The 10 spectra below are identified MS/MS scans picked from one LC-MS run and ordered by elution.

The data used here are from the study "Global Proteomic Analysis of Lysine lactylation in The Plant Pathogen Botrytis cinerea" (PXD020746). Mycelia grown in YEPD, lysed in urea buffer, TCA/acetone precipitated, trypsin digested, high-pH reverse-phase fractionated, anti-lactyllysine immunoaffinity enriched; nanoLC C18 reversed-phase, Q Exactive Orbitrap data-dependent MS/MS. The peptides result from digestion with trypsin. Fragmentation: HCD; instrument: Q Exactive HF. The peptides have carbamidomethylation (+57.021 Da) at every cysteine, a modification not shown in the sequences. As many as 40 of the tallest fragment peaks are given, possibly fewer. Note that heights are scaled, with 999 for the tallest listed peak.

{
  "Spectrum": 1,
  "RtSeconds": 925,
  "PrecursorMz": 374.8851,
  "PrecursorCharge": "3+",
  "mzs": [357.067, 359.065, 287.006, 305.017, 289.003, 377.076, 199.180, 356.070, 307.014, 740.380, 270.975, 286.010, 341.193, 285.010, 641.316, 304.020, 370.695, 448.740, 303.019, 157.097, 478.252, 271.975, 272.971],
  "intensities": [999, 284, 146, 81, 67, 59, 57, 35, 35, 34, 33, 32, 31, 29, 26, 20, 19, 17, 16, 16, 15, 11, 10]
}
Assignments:
y3	341.193
y4	478.252
y5	641.316
y6	740.380
y6++	370.695
y8++	448.740
a2	199.180
Possible sequences:
#1 LIGVVYHHGK (0.90)
Chemical formula: C53H83N15O12
Explained intensity: 10%
Observed mass: 1121.633 Da
Order not shown by the fragments: G3-V4, H8-K10

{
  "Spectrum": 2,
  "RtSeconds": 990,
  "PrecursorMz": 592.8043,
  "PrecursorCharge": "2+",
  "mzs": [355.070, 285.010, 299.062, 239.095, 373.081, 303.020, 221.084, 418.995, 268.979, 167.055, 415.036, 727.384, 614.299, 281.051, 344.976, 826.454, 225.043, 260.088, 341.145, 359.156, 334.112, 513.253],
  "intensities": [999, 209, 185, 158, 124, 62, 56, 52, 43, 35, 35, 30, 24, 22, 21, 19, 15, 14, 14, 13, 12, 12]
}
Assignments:
y5	513.253
y6	614.299
y7	727.384
y8	826.454
b3	260.088
b4	359.156
b4-H2O	341.145
Possible sequences:
#1 DGSVVLTHGGSR (0.90)
Chemical formula: C48H81N17O18
Explained intensity: 6%
Observed mass: 1183.594 Da
Order not shown by the fragments: D1-S3, H8-R12

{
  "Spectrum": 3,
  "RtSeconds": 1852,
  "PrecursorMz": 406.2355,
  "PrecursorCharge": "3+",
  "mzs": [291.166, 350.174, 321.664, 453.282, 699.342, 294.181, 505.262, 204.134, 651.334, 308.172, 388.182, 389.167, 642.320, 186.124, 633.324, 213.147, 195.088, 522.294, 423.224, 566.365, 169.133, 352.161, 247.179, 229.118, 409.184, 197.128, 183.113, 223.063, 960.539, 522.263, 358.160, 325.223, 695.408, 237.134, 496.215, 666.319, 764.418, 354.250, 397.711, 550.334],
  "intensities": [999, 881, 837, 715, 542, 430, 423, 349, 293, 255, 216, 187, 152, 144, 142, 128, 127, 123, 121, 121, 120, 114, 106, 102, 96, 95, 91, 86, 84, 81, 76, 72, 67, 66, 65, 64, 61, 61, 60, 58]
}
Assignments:
y2	294.181
y3	423.224
y4	522.294
y5	651.334
y6	764.418
y8	960.539
b5	453.282
b6	566.365
b7	695.408
y4-NH3	505.262
y5-H2O	633.324
internal-KPV	325.223
internal-EVE	358.160
Possible sequences:
#1 AGKPVIEVEFK (0.99)
Chemical formula: C57H93N13O16
Explained intensity: 31%
Observed mass: 1215.685 Da
Order not shown by the fragments: A1-K3, P4-V5, F10-K11

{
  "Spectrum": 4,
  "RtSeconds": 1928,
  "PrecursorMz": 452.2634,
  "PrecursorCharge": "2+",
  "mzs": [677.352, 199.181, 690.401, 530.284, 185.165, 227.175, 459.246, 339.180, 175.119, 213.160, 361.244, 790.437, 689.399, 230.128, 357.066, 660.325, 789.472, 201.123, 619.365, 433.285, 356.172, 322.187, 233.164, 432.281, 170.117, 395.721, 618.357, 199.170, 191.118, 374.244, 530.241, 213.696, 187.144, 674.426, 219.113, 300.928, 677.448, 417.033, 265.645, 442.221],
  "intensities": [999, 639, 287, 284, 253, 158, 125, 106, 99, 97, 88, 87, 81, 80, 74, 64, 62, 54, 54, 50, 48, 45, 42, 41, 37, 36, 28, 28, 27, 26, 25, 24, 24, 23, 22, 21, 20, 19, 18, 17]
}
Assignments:
y1	175.119
y2	322.187
y3	459.246
y4	530.284
y4++	265.645
y5	677.352
y5++	339.180
y6	790.437
y6++	395.721
b2	227.175
b3	374.244
y3-NH3	442.221
y5-NH3	660.325
a2	199.181
internal-FA-CO	191.118
internal-FA	219.113
internal-FAH	356.172
Possible sequences:
#1 LIFAHFR (0.95)
Chemical formula: C45H66N12O8
Explained intensity: 65%
Observed mass: 902.512 Da
Order not shown by the fragments: none

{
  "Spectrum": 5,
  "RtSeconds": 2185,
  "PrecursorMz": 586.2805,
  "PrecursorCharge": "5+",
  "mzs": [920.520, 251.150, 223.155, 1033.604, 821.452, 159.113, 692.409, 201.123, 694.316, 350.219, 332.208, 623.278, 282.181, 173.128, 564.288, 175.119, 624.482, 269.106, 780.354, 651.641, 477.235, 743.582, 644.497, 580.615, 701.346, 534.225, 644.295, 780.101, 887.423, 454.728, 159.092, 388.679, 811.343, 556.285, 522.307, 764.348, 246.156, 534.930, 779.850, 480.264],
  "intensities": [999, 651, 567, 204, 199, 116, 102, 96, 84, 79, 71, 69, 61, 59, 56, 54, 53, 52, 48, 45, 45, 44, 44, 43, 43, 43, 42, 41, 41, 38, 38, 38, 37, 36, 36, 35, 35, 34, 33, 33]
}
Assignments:
y1	175.119
y4	564.288
y5	701.346
y6	887.423
y12+++	534.930
y13+++	580.615
b2	269.106
b5	534.225
b7++	388.679
W immonium	159.092
Possible sequences:
#1 MHAGHIEVTPDHHGNIFFWHFQNR (0.90)
Chemical formula: C134H183N41O33S
Explained intensity: 10%
Observed mass: 2926.366 Da
Order not shown by the fragments: M1-H2, A3-H5, I6-E7, V8-D11, H13-F18, F21-N23

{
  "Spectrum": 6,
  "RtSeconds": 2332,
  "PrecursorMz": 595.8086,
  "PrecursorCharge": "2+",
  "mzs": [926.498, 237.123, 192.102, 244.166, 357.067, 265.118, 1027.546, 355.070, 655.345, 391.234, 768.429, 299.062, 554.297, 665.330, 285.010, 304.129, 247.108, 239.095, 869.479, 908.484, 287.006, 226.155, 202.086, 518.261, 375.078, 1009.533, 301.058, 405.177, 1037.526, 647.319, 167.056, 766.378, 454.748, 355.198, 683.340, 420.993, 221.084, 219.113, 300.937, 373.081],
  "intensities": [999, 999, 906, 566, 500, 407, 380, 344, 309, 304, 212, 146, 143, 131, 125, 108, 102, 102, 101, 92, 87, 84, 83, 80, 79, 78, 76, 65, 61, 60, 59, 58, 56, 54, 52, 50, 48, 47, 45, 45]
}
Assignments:
y2	244.166
y3	391.234
y4	554.297
y5	655.345
y6	768.429
y7	869.479
y8	926.498
y9	1027.546
b2	265.118
y2-H2O	226.155
y8-H2O	908.484
y8-H2O++	454.748
y9-H2O	1009.533
b2-H2O	247.108
b3-H2O	304.129
b4-H2O	405.177
b5-H2O	518.261
a2	237.123
Possible sequences:
#1 YTGTLTYFPK (0.99)
Chemical formula: C58H83N11O16
Explained intensity: 62%
Observed mass: 1189.603 Da
Order not shown by the fragments: P9-K10

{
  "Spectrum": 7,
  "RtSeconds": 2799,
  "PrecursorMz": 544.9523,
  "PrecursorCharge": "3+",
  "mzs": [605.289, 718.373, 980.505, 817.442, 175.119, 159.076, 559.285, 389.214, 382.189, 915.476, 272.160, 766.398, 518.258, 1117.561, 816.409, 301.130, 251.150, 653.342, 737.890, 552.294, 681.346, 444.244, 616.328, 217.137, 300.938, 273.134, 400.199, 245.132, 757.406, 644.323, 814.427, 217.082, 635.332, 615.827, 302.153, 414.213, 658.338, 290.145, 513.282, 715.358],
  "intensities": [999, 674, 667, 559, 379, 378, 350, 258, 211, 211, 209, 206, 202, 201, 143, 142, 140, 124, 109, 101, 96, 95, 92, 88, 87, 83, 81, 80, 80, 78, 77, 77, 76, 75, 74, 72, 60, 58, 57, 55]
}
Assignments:
y1	175.119
y2	290.145
y3	389.214
y4	518.258
y5	605.289
y6	718.373
y7	817.442
y8	980.505
y9	1117.561
y9++	559.285
y10++	615.827
y11++	681.346
y12++	737.890
y13++	766.398
b2	159.076
b3	272.160
b6	653.342
b7	816.409
b8	915.476
b6-H2O	635.332
internal-SE	217.082
internal-LM-CO	217.137
internal-LM	245.132
internal-IH	251.150
internal-HY-CO	273.134
internal-HY	301.130
internal-GLM	302.153
internal-MIH	382.189
internal-HYV	400.199
internal-IHY	414.213
internal-IHYV	513.282
y10++ iso1	616.328
Possible sequences:
#1 TGLMIHYVISEVDR (0.99)
Chemical formula: C72H117N19O22S
Explained intensity: 92%
Observed mass: 1631.835 Da
Order not shown by the fragments: none

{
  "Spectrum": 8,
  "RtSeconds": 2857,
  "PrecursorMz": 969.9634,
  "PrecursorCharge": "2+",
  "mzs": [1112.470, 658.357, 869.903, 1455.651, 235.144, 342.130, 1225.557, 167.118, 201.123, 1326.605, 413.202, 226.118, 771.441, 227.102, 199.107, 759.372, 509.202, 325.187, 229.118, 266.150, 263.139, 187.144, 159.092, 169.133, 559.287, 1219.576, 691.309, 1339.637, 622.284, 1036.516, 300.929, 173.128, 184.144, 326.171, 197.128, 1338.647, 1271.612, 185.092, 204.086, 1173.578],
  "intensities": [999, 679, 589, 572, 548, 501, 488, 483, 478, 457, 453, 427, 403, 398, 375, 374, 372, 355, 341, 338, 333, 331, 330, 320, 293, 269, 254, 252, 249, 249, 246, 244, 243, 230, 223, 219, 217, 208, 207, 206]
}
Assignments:
y4	509.202
y5	622.284
y10	1112.470
y11	1225.557
y12	1326.605
y13	1455.651
y16++	869.903
b2	201.123
a2	173.128
internal-PSVE	413.202
Possible sequences:
#1 SLPSVETLGSCSVICSDK (0.90)
Chemical formula: C79H135N21O31S2
Explained intensity: 33%
Observed mass: 1937.912 Da
Order not shown by the fragments: S1-L2, P3-V5, G9-V13, C15-K18

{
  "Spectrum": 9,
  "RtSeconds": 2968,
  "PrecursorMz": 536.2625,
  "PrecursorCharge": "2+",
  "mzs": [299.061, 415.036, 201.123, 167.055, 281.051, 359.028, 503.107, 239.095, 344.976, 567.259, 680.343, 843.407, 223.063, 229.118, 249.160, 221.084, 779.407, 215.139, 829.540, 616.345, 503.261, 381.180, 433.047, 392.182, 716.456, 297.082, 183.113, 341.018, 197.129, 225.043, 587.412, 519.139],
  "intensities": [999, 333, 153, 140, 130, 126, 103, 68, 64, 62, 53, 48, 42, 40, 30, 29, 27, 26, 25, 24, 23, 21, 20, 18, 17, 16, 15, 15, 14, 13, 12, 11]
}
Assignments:
y3	381.180
y4	567.259
y5	680.343
y6	843.407
b2	229.118
b3	392.182
y4-CH4SO	503.261
y5-CH4SO	616.345
y6-CH4SO	779.407
a2	201.123
Possible sequences:
#1 DLYLWM[+15.9949]SK (0.90)
Chemical formula: C50H74N10O14S
Explained intensity: 17%
Observed mass: 1070.510 Da
Order not shown by the fragments: D1-L2, M6-K8

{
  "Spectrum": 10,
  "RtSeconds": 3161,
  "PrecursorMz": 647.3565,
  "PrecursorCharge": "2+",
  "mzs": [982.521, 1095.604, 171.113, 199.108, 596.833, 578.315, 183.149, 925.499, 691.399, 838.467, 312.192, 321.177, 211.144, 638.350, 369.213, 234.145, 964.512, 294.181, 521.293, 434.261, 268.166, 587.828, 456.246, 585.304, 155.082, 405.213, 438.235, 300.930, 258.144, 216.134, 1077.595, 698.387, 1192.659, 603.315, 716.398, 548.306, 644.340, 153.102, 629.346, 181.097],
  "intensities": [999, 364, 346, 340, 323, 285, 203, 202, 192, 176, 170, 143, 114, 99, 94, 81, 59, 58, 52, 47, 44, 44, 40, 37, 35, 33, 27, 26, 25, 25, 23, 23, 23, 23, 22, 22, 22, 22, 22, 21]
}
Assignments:
y2	234.145
y3	321.177
y4	434.261
y5	521.293
y6	578.315
y7	691.399
y8	838.467
y9	925.499
y10	982.521
y11	1095.604
y11++	548.306
y12	1192.659
y12++	596.833
b2	199.108
b3	312.192
b4	369.213
b5	456.246
b6	603.315
b7	716.398
y2-H2O	216.134
y10-H2O	964.512
y11-H2O	1077.595
y12-H2O++	587.828
b2-H2O	181.097
b3-H2O	294.181
b5-H2O	438.235
b6-H2O	585.304
b7-H2O	698.387
a2	171.113
prec-H2O++	638.350
internal-PI-CO	183.149
internal-PI	211.144
internal-IGS	258.144
internal-PIG	268.166
internal-IGSF	405.213
Possible sequences:
#1 TPIGSFLGSLSSK (0.99)
Chemical formula: C58H96N14O19
Explained intensity: 97%
Observed mass: 1292.698 Da
Order not shown by the fragments: S12-K13